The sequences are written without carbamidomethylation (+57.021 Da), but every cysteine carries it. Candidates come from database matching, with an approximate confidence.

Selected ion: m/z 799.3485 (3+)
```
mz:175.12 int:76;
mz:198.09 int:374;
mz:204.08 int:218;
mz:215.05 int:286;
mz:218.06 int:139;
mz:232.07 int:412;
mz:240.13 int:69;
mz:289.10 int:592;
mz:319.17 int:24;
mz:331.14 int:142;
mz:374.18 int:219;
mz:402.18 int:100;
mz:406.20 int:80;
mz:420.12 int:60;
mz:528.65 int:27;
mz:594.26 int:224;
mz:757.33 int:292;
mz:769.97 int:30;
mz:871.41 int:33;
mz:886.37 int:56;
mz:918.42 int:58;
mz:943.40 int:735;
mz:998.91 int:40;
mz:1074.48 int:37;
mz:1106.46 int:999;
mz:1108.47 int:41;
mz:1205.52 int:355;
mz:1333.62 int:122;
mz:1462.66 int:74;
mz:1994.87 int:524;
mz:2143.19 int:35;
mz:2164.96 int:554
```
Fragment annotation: 175.12 is y1, 319.17 is y3, 406.20 is y4, 594.26 is y6, 757.33 is y7, 886.37 is y8, 943.40 is y9, 1106.46 is y10, 1205.52 is y11, 1333.62 is y12, 1462.66 is y13, 1994.87 is y18, 2164.96 is y20, 232.07 is b2, 289.10 is b3, 402.18 is b4, 1074.48 is y20-NH3++, 204.08 is a2, 374.18 is a4, 218.06 is CG internal, 331.14 is CGL internal, 420.12 is CGSD internal
Putative peptide: ACGLCGSDLEKVYGEYGMSSGR
P(correct): 0.99
Chemical formula: C98H154N28O36S3
Theoretical neutral mass: 2395.0243 Da
Backbone bonds with an ion: 14 of 21
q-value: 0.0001
Protein match: Putative NAD-dependent alcohol dehydrogenase (NVIE_008530, A0A060HHN2)
Residues: 34-55
Observed mass: 2395.024 Da

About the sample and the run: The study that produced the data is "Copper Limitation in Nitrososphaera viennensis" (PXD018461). Sample species: Nitrososphaera viennensis EN76. Recorded for this sample: strain: EN76; material: cells; treatment: copper limitation (TETA chelator); time: 13 days; extract: TRIzol protein extract. Proteolytic enzyme: trypsin. Spectrometer: Q Exactive Plus. Note that fragments of known charge are reported as if singly charged.